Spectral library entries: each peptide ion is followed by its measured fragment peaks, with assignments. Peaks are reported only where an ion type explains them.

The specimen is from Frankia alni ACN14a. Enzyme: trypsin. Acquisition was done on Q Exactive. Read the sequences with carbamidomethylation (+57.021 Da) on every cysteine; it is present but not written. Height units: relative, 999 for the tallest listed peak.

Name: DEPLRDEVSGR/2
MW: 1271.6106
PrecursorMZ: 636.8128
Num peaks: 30
102.0551 27 imm E
112.0873 51 imm R-NH3
157.1090 25 y1-H2O+
158.0927 72 y1-NH3+
175.1193 214 y1+
215.1139 27 y2-NH3+
217.0827 85 a2+
232.1402 13 y2+
245.0763 52 b2+
302.1461 40 y3-NH3+
319.1736 32 y3+
409.7103 13 y7++
418.2401 95 y4+
506.2654 225 y9-NH3++
514.7786 744 y9++
547.2829 127 y5+
570.2943 171 y10-H2O++
579.2996 999 y10++
611.3162 44 b5+
627.8027 68 p-H2O++
628.2999 169 p-NH3++
662.3157 65 y6+
726.3434 56 b6+
801.3827 36 y7-NH3+
855.3944 52 b7+
914.4593 14 y8-NH3+
954.4503 36 b8+
1011.5190 80 y9-NH3+
1041.4803 26 b9+
1098.4982 47 b10+
Reliability: 0.99

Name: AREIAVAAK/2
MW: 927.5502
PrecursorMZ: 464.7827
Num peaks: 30
72.0815 326 imm V
84.0815 351 imm K-NH3
86.0973 97 imm L/I
101.1076 55 imm K
112.0868 25 imm R-NH3
115.0872 26 internal-AA-CO
129.1025 804 y1-H2O+
129.1135 30 imm R
130.0865 526 y1-NH3+
143.0816 21 internal-AA
147.1129 999 y1+
171.1125 20 internal-AV
200.1394 143 y2-H2O+
201.1245 21 y2-NH3+
211.1198 70 b2-NH3+
218.1502 532 y2+
228.1460 18 b2+
289.1866 231 y3+
356.2099 50 b7++
388.2560 21 y4+
456.2682 26 p-NH3++
513.3146 47 a5+
541.3104 338 b5+
612.3852 186 a6+
640.3774 589 b6+
683.4183 259 a7+
701.4200 26 y7+
711.4155 630 b7+
754.4584 251 a8+
782.4531 282 b8+
Reliability: 0.99

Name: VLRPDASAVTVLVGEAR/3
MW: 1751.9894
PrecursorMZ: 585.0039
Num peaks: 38
158.0923 86 y1-NH3+
159.0759 80 internal-AS
173.1287 171 internal-VT-CO
175.1188 376 y1+
183.1129 120 internal-VT-H2O
185.1645 161 a2+
187.0714 300 internal-DA
201.1234 184 internal-VT
213.1590 103 b2+
229.1285 79 y2-NH3+
246.1562 571 y2+
361.2011 77 b7-H2O++
375.1963 77 y3+
396.7233 131 b8-H2O++
405.7285 139 b8++
415.1912 76 y4-NH3+
432.2199 939 y4+
455.2606 97 b9++
496.7796 513 b10-H2O++
505.7855 242 b10++
531.2886 971 y5+
546.3157 125 b11-H2O++
581.3404 112 b5+
644.3721 999 y6+
652.3763 72 b6+
721.4023 165 b7-H2O+
739.4087 205 b7+
743.4442 332 y7+
782.4477 147 a8+
810.4470 864 b8+
844.4874 407 y8+
881.5206 130 a9+
909.5147 325 b9+
992.5519 547 b10-H2O+
1010.5657 263 b10+
1081.6324 78 a11+
1109.6381 199 b11+
1222.7128 73 b12+
Reliability: 0.99